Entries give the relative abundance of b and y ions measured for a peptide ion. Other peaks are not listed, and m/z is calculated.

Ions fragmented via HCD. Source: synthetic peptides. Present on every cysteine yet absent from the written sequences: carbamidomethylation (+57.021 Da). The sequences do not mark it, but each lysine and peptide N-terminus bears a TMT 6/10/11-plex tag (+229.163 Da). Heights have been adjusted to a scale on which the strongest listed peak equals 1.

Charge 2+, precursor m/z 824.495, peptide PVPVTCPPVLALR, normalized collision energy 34
175.1190   0.130 "y(1)"
288.2030   0.010 "y(2)"
327.2230   0.030 "b(1)"
359.2401   0.020 "y(3)"
426.2914   1.000 "b(2)"
472.3242   0.020 "y(4)"
523.3442   0.010 "b(3)"
611.8525   0.020 "y(11)(2+)"
622.4125   0.070 "b(4)"
723.4603   0.050 "b(5)"
765.4981   0.120 "y(7)"
883.4909   0.150 "b(6)"
925.5288   0.050 "y(8)"
1026.5764   0.080 "y(9)"
1125.6449   0.020 "y(10)"
1176.6648   0.020 "b(9)"
1222.6976   0.570 "y(11)"
1289.7489   0.010 "b(10)"
1321.7661   0.030 "y(12)"
1360.7860   0.010 "b(11)"
1473.8701   0.020 "b(12)"

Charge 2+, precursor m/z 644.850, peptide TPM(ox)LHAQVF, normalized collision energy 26
166.0863   0.030 "y(1)"
265.1547   0.030 "y(2)"
331.2179   0.050 "b(1)"
393.2133   0.030 "y(3)"
413.2281   0.200 "b(5)(2+)"
448.7467   0.240 "b(6)(2+)"
464.2504   0.020 "y(4)"
512.7760   1.000 "b(7)(2+)"
562.3102   0.770 "b(8)(2+)"
575.3060   0.040 "b(3)"
601.3093   0.040 "y(5)"
688.3901   0.090 "b(4)"
714.3933   0.010 "y(6)"
825.4490   0.130 "b(5)"
896.4861   0.120 "b(6)"
958.4815   0.030 "y(8)"
1024.5447   0.010 "b(7)"

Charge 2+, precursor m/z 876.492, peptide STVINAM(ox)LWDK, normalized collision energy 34
317.2022   0.190 "b(1)"
376.2757   1.000 "y(1)"
418.2499   0.310 "b(2)"
491.3027   0.230 "y(2)"
517.3184   0.530 "b(3)"
630.4024   0.360 "b(4)"
677.3820   0.230 "y(3)"
744.4453   0.240 "b(5)"
790.4661   0.140 "y(4)"
815.4824   0.230 "b(6)"
937.5015   0.030 "y(5)"
962.5178   0.050 "b(7)"
1008.5386   0.030 "y(6)"
1075.6019   0.040 "b(8)"
1122.5815   0.040 "y(7)"
1235.6655   0.020 "y(8)"
1376.7081   0.030 "b(10)"

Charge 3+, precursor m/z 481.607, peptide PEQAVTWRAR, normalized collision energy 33
175.1190   0.510 "y(1)"
201.6322   0.030 "y(3)(2+)"
246.1561   0.150 "y(2)"
294.6719   0.090 "y(4)(2+)"
345.1957   0.190 "y(5)(2+)"
394.7299   0.070 "y(6)(2+)"
402.2572   0.050 "y(3)"
430.2485   0.090 "y(7)(2+)"
456.2656   0.570 "b(2)"
494.2778   0.450 "y(8)(2+)"
558.7991   0.060 "y(9)(2+)"
584.3242   0.650 "b(3)"
588.3365   0.130 "y(4)"
599.3325   0.410 "b(8)(2+)"
634.8511   0.490 "b(9)(2+)"
655.3613   1.000 "b(4)"
689.3842   0.260 "y(5)"
754.4297   0.190 "b(5)"
788.4526   0.050 "y(6)"
855.4774   0.080 "b(6)"
859.4897   0.040 "y(7)"

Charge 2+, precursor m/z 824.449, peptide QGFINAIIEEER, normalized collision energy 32
175.1190   0.930 "y(1)"
304.1616   1.000 "y(2)"
358.2288   0.900 "b(1)"
415.2502   0.260 "b(2)"
433.2041   0.440 "y(3)"
562.2467   0.080 "y(4)"
562.3187   0.510 "b(3)"
788.4149   0.160 "y(6)"
789.4457   0.420 "b(5)"
859.4520   0.160 "y(7)"
860.4828   0.810 "b(6)"
973.5668   0.790 "b(7)"
1215.6935   0.300 "b(9)"
1233.6473   0.130 "y(10)"
1290.6688   0.680 "y(11)"
1344.7361   0.300 "b(10)"
1473.7787   0.240 "b(11)"